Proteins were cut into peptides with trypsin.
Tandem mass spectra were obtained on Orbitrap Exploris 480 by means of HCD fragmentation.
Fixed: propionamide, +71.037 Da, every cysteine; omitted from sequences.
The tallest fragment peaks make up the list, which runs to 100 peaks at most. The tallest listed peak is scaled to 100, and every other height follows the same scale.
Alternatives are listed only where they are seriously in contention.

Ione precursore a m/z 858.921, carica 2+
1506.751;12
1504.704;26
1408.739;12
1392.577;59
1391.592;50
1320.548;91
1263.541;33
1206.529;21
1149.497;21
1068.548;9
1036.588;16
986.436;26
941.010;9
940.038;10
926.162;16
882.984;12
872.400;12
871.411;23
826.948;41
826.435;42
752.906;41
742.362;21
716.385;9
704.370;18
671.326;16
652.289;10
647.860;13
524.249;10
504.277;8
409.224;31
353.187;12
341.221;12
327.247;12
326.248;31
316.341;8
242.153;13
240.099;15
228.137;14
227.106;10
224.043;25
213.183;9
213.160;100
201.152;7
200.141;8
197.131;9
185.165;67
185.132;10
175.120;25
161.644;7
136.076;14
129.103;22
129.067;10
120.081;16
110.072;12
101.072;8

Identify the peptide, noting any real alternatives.
VILAGGGYDEAFDYAR
How sure: 0.99

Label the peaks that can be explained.
* 213.160 = b(2)
* 1320.548 = y(12)
* 185.165 = a(2)
* 1391.592 = y(13)
* 1263.541 = y(11)
* 409.224 = y(3)
* 326.248 = b(3)
* 986.436 = y(8)
* 1504.704 = y(14)
* 175.120 = y(1)
* 871.411 = y(7)
* 1206.529 = y(10)
* 1149.497 = y(9)
* 742.362 = y(6)
* 120.081 = imm(F)
* 671.326 = y(5)
* 136.076 = imm(Y)
* 242.153 = internal-LAG
* 129.067 = internal-AG
* 185.132 = internal-LA
* 524.249 = y(4)
* 101.072 = internal-AG-CO

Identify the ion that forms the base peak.
The signal at m/z 213.160 is annotated b(2): the first 2 residues (VI), charge 1+.

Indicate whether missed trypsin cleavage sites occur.
None.

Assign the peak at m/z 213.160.
Identity of m/z 213.160: b(2) - the first 2 residues (VI), charge 1+.

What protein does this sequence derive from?
L-threonine dehydratase catabolic TdcB (SAMN02745219_00760, A0A1M6CUN2, Desulfofundulus thermosubterraneus), residues 120 to 135.